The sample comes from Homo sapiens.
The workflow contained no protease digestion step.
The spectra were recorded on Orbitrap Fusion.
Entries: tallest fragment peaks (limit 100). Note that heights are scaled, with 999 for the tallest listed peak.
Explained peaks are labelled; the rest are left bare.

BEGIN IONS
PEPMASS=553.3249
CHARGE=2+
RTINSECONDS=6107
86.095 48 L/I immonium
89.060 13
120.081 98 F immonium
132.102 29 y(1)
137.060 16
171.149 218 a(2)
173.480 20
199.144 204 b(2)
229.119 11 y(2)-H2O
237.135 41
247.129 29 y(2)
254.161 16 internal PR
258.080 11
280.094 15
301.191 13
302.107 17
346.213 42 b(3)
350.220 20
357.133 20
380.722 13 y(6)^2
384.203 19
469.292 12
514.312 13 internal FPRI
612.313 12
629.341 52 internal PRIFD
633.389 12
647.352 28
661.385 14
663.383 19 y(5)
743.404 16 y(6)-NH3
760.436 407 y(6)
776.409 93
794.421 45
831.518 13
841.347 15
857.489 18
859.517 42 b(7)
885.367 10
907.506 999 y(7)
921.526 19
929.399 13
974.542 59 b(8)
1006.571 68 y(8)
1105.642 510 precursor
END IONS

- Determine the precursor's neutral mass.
  1104.635 Da, where the mass equals 2 times (m/z − 1.00728).

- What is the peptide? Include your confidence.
  VVFPRIFDL (very strong, 99%)